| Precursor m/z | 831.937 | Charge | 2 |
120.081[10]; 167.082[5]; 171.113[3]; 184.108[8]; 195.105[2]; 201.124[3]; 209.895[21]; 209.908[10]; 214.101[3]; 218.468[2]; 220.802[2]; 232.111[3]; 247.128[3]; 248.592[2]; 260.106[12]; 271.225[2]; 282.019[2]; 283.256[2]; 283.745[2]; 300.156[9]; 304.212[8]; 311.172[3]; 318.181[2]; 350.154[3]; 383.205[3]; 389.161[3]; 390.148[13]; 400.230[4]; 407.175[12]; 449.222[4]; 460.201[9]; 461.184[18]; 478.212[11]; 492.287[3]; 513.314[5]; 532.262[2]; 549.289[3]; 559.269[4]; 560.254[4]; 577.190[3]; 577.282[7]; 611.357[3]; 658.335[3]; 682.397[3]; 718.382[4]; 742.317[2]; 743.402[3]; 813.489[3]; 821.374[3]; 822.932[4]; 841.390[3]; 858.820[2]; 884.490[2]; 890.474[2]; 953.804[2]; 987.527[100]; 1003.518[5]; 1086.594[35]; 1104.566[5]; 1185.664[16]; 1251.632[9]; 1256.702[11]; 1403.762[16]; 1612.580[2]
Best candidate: QMFAVVPFTELPQR (confidence 99%)
Modified residues: none
Chemical formula: C77H119N19O20S
Matched intensity: 68%
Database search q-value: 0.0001
Protein match: Slr1150 protein (slr1150, P73279)
Taxon: Synechocystis sp.
Residues whose order the peaks leave open: Q1-M2, T9-E10, P12-R14
Assignments: Imm-F 120.081; a2 232.111; b2 260.106; FAV internal 318.181; MFA internal 350.154; y3-NH3 383.205; b3-H2O 389.161; b3-NH3 390.148; y3 400.230; b3 407.175; MFAV internal 449.222; b4-H2O 460.201; b4-NH3 461.184; b4 478.212; y4 513.314; a5 549.289; b5-H2O 559.269; b5-NH3 560.254; b5 577.282; b6-H2O 658.335; y6 743.402; precursor-H2O^2 822.932; y7 890.474; y8 987.527; y9 1086.594; y10 1185.664; y11 1256.702; y12 1403.762
Likely interfering peptide: LGELFTGDLPETMIK (2+), giving b2 171.113; b3 300.156; y4 492.287; y6 718.382; y9 1003.518; y10 1104.566; y11 1251.632

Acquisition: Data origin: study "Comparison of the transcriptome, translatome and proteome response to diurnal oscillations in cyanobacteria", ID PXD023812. Derived from Synechocystis sp. PCC 6803 substr. GT-I. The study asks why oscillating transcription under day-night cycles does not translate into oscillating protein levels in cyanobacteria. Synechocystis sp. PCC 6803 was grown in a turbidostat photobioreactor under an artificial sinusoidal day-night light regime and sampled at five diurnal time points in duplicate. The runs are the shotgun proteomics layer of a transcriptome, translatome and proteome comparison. Sample details: strain: PCC 6803 substrain GT-I; material: cells; medium: BG-11; setting: turbidostat photobioreactor, artificial day-night light regime, 7% CO2. Cleaved with trypsin. Fragmentation by HCD; spectra measured on Q Exactive HF.